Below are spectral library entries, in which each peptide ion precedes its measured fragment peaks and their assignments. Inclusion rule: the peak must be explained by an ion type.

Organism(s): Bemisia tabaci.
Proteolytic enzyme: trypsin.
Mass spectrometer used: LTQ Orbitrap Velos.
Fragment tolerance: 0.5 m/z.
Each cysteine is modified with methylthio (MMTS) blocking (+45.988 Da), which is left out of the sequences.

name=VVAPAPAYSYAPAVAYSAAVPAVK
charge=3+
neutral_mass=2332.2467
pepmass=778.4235
m/z|intensity|ion
414.44|0.493|y4
415.44|0.132|y4 13C
513.31|0.218|y5
514.42|0.097|y5 13C
584.40|0.288|y6
585.39|0.125|y6 13C
622.58|0.100|y13++
630.00|0.074|b13++
655.42|0.171|y7
679.60|0.205|b14++
715.11|0.279|b15++
742.35|0.202|y8
769.48|0.222|b8
770.47|0.097|b8 13C
796.70|0.202|b16++
839.80|0.101|b17++
864.60|0.074|y17++
866.82|0.600|b18-H2O++
875.60|0.083|b18++
905.43|0.221|y9
906.49|0.128|y9 13C
911.16|0.637|b19++
948.66|0.106|y19++
960.66|1.000|b20++
1032.63|0.284|y21++
1075.46|0.079|y11
1094.32|0.222|b23++
Confidence in the match: high, 99%

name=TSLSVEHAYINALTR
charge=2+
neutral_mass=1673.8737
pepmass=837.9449
m/z|intensity|ion
529.94|0.173|y9++
574.30|0.211|y5
575.36|0.055|y5 13C
585.45|0.080|y10-H2O++
594.41|0.057|y10++
687.50|0.610|y6 or y12++
726.38|0.072|a7
736.36|0.110|b7-H2O
744.04|0.353|y13++
754.36|0.170|b7
755.38|0.056|b7 13C
787.56|0.119|y14++
807.34|0.211|b8-H2O
808.50|0.060|b8-H2O 13C
825.39|0.326|b8
826.50|0.095|b8 13C
829.13|0.521|precursor-H2O++
850.44|0.701|y7
851.43|0.214|y7 13C
921.48|0.777|y8
922.47|0.271|y8 13C
988.39|0.142|b9
989.36|0.057|b9 13C
1058.43|1.000|y9
1059.43|0.362|y9 13C
1084.44|0.056|b10-NH3
1101.47|0.165|b10
1102.48|0.048|b10 13C
1170.49|0.050|y10-NH3
1187.46|0.541|y10
1188.45|0.272|y10 13C
1215.44|0.068|b11
1286.48|0.129|b12 or y11
1373.61|0.075|y12
Confidence in the match: high, 99%

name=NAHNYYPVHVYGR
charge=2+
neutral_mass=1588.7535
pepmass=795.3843
m/z|intensity|ion
494.31|0.040|y4
572.19|0.039|a5
583.28|0.053|b5-NH3
600.19|0.130|b5
601.32|0.029|b5 13C
631.30|0.084|y5
632.32|0.044|y5 13C
634.23|0.041|y10++
703.04|1.000|y11++
730.42|0.056|y6
763.27|0.292|b6
764.24|0.080|b6 13C
786.70|0.393|precursor-H2O++
787.34|0.151|precursor-NH3++
827.42|0.581|y7
828.39|0.189|y7 13C
959.36|0.046|b8
990.36|0.351|y8
991.35|0.164|y8 13C
1096.37|0.051|b9
1153.42|0.200|y9
1154.40|0.124|y9 13C
1195.37|0.061|b10
1196.36|0.030|b10 13C
1267.42|0.237|y10
1268.42|0.174|y10 13C
Confidence in the match: high, 99%

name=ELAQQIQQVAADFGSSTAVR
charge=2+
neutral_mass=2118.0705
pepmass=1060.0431
m/z|intensity|ion
533.35|0.079|y5
552.30|0.072|b5-H2O
677.36|0.340|y7
811.50|0.067|b7
824.41|0.294|y8
825.46|0.129|y8 13C
903.54|0.100|y17++
939.30|0.630|y9
940.41|0.284|y9 13C
1010.36|0.595|y10
1011.39|0.222|y10 13C
1020.38|0.332|b9-H2O
1038.43|0.337|b9
1039.37|0.208|b9 13C
1081.41|1.000|y11
1082.40|0.396|y11 13C
1091.46|0.068|b10-H2O
1109.43|0.179|b10
1110.53|0.078|b10 13C
1180.48|0.422|y12
1181.46|0.227|y12 13C
1277.56|0.090|b12-H2O
1290.60|0.085|y13-H2O
1295.51|0.083|b12
1296.46|0.082|b12 13C
1308.55|0.244|y13
1309.48|0.138|y13 13C
1419.51|0.079|y14-NH3
1436.55|0.303|y14
1437.55|0.289|y14 13C
1442.61|0.145|b13
1443.64|0.084|b13 13C
1549.64|0.097|y15
1550.57|0.062|y15 13C
1944.78|0.097|b19
Confidence in the match: high, 99%